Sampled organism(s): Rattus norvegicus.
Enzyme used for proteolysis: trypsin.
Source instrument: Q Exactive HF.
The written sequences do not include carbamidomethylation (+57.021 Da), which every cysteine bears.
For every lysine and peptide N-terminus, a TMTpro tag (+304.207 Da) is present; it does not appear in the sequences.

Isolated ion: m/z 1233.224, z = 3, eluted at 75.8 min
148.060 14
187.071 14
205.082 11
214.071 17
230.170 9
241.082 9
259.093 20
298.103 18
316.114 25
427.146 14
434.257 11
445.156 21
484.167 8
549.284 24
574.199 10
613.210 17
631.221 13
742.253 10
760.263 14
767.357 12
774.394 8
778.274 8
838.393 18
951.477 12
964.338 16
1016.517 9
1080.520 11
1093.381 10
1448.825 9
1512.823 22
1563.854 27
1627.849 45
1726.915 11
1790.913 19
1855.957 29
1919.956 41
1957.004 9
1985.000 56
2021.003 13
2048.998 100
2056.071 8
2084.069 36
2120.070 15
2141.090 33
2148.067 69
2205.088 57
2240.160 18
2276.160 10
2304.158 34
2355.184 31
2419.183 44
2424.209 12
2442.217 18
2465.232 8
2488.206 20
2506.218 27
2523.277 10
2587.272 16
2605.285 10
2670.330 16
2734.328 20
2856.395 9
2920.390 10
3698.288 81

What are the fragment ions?
y1 +E: 148.06
y7: 778.27
y9 +GE: 964.34
y10 +E: 1093.38
b1 +E: 434.26
b2 +D: 549.28
b4 +M[Oxidation]A: 767.36
b5 +A: 838.39
b6 +L: 951.48
b7 +E: 1080.52
b8 +K: 1512.82
b9 +D: 1627.85
b10 +Y: 1790.91
b11 +E: 1919.96
b12 +E: 2049.00
b13 +V: 2148.07
b14 +G: 2205.09
b15 +V: 2304.16
b16 +D: 2419.18
b17 +S: 2506.22
b18 +V: 2605.29
b19 +E: 2734.33
b21 +GE: 2920.39
y2-H2O: 259.09
y3-H2O: 316.11
y4-H2O: 445.16
y5-H2O: 574.20
y7-H2O: 760.26
b5-CH4SO: 774.39
b7-CH4SO: 1016.52
b8-CH4SO: 1448.83
b9-CH4SO: 1563.85
b10-CH4SO: 1726.92
b11-CH4SO: 1855.96
b12-CH4SO: 1985.00
b13-CH4SO: 2084.07
b14-CH4SO: 2141.09
b15-CH4SO: 2240.16
b16-CH4SO: 2355.18
b17-CH4SO: 2442.22
b17-H2O: 2488.21
b18-H2O: 2587.27
b19-CH4SO: 2670.33
b21-CH4SO: 2856.40
a12: 2021.00
a13: 2120.07
a15: 2276.16
int(EG): 187.07

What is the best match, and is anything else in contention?
1) EDM[Oxidation]AALEKDYEEVGVDSVEGEGEEEGEE (prob. 0.99)